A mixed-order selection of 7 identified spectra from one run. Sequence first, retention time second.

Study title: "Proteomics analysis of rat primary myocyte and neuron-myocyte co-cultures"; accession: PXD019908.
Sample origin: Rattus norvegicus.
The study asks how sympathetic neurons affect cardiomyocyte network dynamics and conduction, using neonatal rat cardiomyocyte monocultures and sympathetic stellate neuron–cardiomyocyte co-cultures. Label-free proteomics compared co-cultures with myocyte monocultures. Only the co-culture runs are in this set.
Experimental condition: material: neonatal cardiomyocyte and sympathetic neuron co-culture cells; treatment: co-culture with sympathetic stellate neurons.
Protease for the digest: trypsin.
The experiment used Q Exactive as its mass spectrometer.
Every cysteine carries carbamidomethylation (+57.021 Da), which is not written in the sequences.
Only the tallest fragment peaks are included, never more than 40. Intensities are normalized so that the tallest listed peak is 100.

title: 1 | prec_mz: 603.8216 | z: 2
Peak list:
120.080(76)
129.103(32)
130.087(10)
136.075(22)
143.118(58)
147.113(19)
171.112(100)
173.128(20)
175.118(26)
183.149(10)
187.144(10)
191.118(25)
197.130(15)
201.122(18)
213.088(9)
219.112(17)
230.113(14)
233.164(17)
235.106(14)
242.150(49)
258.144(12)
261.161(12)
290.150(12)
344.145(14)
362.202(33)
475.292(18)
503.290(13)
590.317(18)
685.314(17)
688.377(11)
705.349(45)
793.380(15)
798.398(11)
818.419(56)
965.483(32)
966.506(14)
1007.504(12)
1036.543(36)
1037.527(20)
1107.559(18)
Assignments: y_1 +K 147.113, y_3 +SQ 362.202, y_4 +L 475.292, y_5 +D 590.317, y_6 +D 705.349, y_7 +L 818.419, y_8 +F 965.483, y_9 +A 1036.543, y_10 +A 1107.559, b_2 +VA 171.112, b_3 +A 242.150, y_1-H2O 129.103, y_1-NH3 130.087, y_2-NH3 258.144, a_2 143.118, int(LS-CO) 173.128, int(AF-CO) 191.118, int(LS) 201.122, int(AF) 219.112, int(FL-CO) 233.164, int(FL) 261.161, int(AAF) 290.150, int(LDD) 344.145, immonium F 120.080
Possible sequences:
1. VAAFLDDLSQK - very high, 99%
RT (min): 79.3

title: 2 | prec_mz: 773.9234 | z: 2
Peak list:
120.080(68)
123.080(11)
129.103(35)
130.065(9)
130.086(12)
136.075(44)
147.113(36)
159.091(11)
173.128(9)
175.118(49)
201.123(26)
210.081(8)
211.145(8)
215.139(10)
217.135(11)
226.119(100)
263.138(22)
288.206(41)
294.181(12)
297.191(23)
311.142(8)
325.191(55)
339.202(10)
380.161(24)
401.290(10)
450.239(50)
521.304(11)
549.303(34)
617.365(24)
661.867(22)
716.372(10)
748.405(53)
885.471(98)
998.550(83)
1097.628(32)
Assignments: y_1 +R 175.118, y_2 +L 288.206, y_3 +L 401.290, y_5 +SE 617.365, y_6 +M 748.405, y_7 +H 885.471, y_8 +L 998.550, y_9 +V 1097.628, y_11++ +PQ 661.867, b_4 450.239, b_5 +V 549.303, a_3 294.181, int(LP) 211.145, int(PQ) 226.119, int(PQV) 325.191, int(LPQ) 339.202
Possible sequences:
1. [Gln->pyro-Glu]-QLPQVLHMSELLR - very high, 99%
RT (min): 114.0

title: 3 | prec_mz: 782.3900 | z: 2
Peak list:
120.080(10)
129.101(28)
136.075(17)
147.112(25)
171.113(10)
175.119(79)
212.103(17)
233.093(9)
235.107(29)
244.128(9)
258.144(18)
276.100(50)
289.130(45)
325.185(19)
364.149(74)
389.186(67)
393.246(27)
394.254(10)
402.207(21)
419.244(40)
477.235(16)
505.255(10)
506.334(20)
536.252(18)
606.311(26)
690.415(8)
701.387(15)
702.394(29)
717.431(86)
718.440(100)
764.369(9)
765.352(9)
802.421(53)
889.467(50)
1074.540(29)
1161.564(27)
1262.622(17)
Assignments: y_1 +K 147.112, y_4 +TEQ 505.255, y_5 +T 606.311, y_7 +PV 802.421, y_8 +S 889.467, y_10 +GQ 1074.540, y_11 +S 1161.564, y_12 +T 1262.622, b_2 +IG 171.113, y_1-H2O 129.101, y_2-NH3 258.144
Possible sequences:
1. IGMTSGQSPVTTEQK - very high, 99%
RT (min): 49.4

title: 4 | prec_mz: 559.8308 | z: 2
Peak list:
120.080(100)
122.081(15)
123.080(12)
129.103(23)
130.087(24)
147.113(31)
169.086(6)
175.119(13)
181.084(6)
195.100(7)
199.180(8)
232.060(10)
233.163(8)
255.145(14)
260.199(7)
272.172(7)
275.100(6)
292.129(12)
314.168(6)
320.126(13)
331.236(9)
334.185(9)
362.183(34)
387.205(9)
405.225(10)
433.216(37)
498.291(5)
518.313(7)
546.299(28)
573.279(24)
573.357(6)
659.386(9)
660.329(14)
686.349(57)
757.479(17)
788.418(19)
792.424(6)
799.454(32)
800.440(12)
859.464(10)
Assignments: y_1 +K 147.113, y_2 +L 260.199, y_3 +A 331.236, y_5 +LE 573.357, y_7 +AL 757.479, b_3 +[Gln->pyro-Glu]-QLH 362.183, b_4 +A 433.216, b_5 +L 546.299, b_6 +L 659.386, b_7 +E 788.418, b_8 +A 859.464, y_1-H2O 129.103, y_1-NH3 130.087, a_3 334.185, a_4 405.225, int(LEA) 314.168
Possible sequences:
1. [Gln->pyro-Glu]-QLHALLEALK - very high, 99%
RT (min): 106.7

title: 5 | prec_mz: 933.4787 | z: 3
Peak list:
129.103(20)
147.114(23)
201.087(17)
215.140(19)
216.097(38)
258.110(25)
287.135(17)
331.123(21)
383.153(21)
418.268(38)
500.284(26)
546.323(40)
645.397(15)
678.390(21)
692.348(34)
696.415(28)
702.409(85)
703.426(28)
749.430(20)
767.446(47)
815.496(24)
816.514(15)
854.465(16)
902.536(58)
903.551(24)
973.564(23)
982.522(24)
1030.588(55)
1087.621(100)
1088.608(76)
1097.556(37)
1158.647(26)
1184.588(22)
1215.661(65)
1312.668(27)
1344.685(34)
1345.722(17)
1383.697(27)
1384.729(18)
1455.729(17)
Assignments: y_1 +K 147.114, y_4 +SAL 418.268, y_5 +Q 546.323, y_6 +V 645.397, y_7 +G 702.409, y_8 +L 815.496, y_9 +S 902.536, y_10 +A 973.564, y_11 +G 1030.588, y_12 +G 1087.621, y_13 +A 1158.647, y_14 +G 1215.661, b_4 500.284, b_6 +PV 696.415, b_7 +A 767.446, b_8 +S 854.465, b_9 +Q 982.522, b_10 +D 1097.556, b_11 +S 1184.588, b_12 +Q 1312.668, b_13 +A 1383.697, b_13++ 692.348, y_1-H2O 129.103, b_6-H2O 678.390, b_7-H2O 749.430, a_2 215.140, int(AE) 201.087, int(SQ) 216.097, int(AEG) 258.110, int(ASQ) 287.135, int(SQD) 331.123
Possible sequences:
1. ELTRPVASQDSQAAEGAGGASLGVQSALK - very high, 99%
RT (min): 66.9

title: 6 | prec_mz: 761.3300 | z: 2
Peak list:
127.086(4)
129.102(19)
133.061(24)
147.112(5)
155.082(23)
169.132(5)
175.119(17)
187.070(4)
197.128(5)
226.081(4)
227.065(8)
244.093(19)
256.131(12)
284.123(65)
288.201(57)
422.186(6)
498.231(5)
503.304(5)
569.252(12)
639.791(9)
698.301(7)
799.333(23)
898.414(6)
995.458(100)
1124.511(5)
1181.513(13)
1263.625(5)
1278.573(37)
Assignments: y_1 +R 175.119, y_3 +SC 422.186, y_4 +F 569.252, y_5 +E 698.301, y_6 +T 799.333, y_7 +V 898.414, y_8 +P 995.458, y_8++ 498.231, y_9 +E 1124.511, y_10 +G 1181.513, y_11 +P 1278.573, y_11++ 639.791, b_2 +DQ 244.093, b_2-H2O 226.081, b_2-NH3 227.065, int(PG-CO) 127.086, int(PG) 155.082, int(PV-CO) 169.132, int(GE) 187.070, int(PV) 197.128, int(PGE) 284.123
Possible sequences:
1. DQPGEPVTEFSCR - high, 90%
RT (min): 58.3

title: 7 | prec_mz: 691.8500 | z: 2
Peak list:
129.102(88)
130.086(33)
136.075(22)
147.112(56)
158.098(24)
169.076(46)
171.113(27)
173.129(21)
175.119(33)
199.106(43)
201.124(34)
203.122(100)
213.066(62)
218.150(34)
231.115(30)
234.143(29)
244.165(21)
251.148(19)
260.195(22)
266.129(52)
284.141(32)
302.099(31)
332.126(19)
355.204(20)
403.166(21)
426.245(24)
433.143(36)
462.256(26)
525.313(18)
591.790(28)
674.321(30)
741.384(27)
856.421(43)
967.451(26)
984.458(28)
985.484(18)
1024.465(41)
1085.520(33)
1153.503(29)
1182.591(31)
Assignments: y_1 +K 147.112, y_2 +A 218.150, y_3 +H 355.204, y_4 +A 426.245, y_5 +V 525.313, y_7 +SE 741.384, y_8 +D 856.421, y_9 +Q 984.458, y_10 +T 1085.520, y_11 +P 1182.591, y_11++ 591.790, b_2 +LS 201.124, y_1-H2O 129.102, y_1-NH3 130.086, y_9-NH3 967.451, a_2 173.129
Possible sequences:
1. LSPTQDSEVAHAK - very high, 99%
RT (min): 35.4